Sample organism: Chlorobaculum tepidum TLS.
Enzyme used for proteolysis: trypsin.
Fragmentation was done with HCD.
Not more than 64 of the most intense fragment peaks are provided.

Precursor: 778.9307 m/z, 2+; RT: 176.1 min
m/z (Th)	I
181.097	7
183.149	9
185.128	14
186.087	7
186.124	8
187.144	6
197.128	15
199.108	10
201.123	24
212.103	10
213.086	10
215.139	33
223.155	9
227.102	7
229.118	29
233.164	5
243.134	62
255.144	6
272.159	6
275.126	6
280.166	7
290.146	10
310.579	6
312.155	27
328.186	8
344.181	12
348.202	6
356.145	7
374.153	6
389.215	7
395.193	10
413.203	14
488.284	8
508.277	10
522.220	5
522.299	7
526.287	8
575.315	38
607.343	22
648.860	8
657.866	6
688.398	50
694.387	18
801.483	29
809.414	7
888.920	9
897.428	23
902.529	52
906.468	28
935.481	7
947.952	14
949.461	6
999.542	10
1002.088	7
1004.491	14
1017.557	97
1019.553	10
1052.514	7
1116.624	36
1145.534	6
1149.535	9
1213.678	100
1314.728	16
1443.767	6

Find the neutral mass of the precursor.
The calculation (m/z − 1.00728) × 2 returns 1555.847 Da.

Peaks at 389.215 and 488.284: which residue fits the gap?
Observed difference: 99.069. Matching residue: valine (V). Residue mass: 99.068.

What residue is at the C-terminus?
Arginine (R).

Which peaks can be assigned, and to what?
181.097	internal TP-H2O
197.128	internal PV
199.108	internal TP
201.123	internal LS
215.139	a2
243.134	b2
290.146	y2
312.155	internal PVD
344.181	b3
389.215	y3
413.203	internal TPVD
488.284	y4
526.287	internal PVDTL
575.315	y5
607.343	y11²⁺
648.860	y12-H2O²⁺
657.866	y12²⁺
688.398	y6
801.483	y7
902.529	y8
999.542	y9-H2O
1017.557	y9
1116.624	y10
1213.678	y11
1314.728	y12
1443.767	y13

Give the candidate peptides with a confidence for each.
LETPVDTLLSVVDR [0.99]

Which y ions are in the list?
y2, y3, y4, y5, y6, y7, y8, y9, y10, y11, y12 and y13.

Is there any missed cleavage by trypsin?
It has none.

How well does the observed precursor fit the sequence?
Error in ppm: +0.7 (calculated m/z 778.9301).

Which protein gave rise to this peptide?
Probable chaperone protein ClpB 2 (clpB2, Q8KA87), residues 55 to 68.